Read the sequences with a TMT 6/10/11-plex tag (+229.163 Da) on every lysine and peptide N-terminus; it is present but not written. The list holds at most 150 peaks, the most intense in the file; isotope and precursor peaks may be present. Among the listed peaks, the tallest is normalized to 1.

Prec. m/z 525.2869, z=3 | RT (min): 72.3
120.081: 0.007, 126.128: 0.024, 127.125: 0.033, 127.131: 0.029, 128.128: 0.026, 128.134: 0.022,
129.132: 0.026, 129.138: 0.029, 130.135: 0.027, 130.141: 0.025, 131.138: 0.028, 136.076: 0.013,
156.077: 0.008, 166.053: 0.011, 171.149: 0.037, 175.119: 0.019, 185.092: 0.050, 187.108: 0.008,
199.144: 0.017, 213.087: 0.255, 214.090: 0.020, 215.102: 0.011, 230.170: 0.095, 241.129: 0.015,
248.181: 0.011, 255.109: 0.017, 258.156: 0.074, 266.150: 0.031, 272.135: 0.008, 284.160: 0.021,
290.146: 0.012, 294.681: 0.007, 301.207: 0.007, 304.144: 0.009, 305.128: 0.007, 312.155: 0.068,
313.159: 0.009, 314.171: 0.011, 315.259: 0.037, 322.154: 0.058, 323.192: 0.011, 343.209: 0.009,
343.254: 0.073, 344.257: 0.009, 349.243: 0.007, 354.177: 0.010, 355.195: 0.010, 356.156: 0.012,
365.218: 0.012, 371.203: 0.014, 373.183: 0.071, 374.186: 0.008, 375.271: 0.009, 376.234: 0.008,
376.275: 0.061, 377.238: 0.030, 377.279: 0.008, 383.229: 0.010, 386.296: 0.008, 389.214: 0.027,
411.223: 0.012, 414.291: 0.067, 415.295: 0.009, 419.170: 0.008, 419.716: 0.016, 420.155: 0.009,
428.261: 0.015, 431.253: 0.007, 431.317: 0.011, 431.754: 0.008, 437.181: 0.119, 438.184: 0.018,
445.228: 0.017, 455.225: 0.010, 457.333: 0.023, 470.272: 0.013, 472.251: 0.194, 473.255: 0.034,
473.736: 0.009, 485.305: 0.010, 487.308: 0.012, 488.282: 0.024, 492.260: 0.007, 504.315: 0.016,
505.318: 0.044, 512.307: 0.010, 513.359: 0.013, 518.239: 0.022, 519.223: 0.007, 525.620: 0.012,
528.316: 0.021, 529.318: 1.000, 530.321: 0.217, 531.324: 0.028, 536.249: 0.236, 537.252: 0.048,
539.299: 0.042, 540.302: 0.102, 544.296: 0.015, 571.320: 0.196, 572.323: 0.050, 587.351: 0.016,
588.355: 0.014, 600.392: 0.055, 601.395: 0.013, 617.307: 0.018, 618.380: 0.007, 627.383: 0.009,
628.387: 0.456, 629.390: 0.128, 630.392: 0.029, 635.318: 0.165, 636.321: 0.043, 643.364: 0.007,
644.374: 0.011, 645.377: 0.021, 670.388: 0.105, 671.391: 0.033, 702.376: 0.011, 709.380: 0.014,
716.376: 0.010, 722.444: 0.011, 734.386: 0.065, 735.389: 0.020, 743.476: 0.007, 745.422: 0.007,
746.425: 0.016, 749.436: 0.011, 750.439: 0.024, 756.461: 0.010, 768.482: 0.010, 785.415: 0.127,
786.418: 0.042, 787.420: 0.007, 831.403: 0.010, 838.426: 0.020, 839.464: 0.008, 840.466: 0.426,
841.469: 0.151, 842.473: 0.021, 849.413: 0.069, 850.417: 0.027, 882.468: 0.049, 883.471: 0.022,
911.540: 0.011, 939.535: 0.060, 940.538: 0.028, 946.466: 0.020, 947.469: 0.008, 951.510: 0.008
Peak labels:
ion	m/z
y1	166.053
y2	322.154
y3	437.181
y4	536.249
y5	635.318
y6	734.386
y7	849.413
y8	946.466
y8^2+	473.736
b1	343.254
b2	414.291
b3	529.318
b4	628.387
b6	840.466
b7	939.535
y2-64	258.156
y2-18	304.144
y2-17	305.128
y3-64	373.183
y3-18	419.170
y3-17	420.155
y4-64	472.251
y4-18	518.239
y4-17	519.223
y5-64	571.320
y5-18	617.307
y6-64	670.388
y6-18	716.376
y7-64	785.415
y7-18	831.403
y8-64	882.468
a1	315.259
a2	386.296
a4	600.392
a7	911.540
internal VV-28	171.149
internal PD-28	185.092
internal DV-28	187.108
internal VV	199.144
internal PD	213.087
internal DV	215.102
internal DR	272.135
internal DVP	312.155
internal DVV	314.171
internal VDR	371.203
internal VPDV	411.223
internal VVDR	470.272
whole tag	230.170
reporter	126.128
reporter	127.125
reporter	127.131
reporter	128.128
reporter	128.134
reporter	129.132
reporter	129.138
reporter	130.135
reporter	130.141
reporter	131.138
internal PD 13C	214.090
internal DVP 13C	313.159
b1 13C	344.257
y3-64 13C	374.186
b2 13C	415.295
y3 13C	438.184
y4-64 13C	473.255
b3 13C	530.321
b3 13C2	531.324
y4 13C	537.252
y5-64 13C	572.323
a4 13C	601.395
b4 13C	629.390
b4 13C2	630.392
y5 13C	636.321
y6-64 13C	671.391
y6 13C	735.389
y7-64 13C	786.418
y7-64 13C2	787.420
b6 13C	841.469
b6 13C2	842.473
y7 13C	850.417
y8-64 13C	883.471
b7 13C	940.538
y8 13C	947.469
Top hit: IADVPDVVVDRM(ox)
Certainty: near certain
Mods: oxidation on M12; Bonds covered: 11 of 11; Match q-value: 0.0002; Protein: Isoform A of Calcium-transporting ATPase sarcoplasmic/endoplasmic reticulum type (SERCA, P22700-2); Species: Drosophila melanogaster; Observed mass: 1572.839 Da; Stretches of unproven order: none

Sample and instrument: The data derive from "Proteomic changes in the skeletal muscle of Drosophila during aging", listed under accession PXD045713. organism=Drosophila melanogaster. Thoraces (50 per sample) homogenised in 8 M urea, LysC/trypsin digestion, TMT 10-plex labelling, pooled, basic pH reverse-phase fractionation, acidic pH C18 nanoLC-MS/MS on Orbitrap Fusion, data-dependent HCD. Conditions of this sample: run type: fraction series; strain: w1118; material: thorax (skeletal muscle), male; mixed conditions: age 1 week and 8 weeks; fraction: 11. Proteins were digested with trypsin. Acquisition details: instrument Orbitrap Fusion, fragmentation HCD.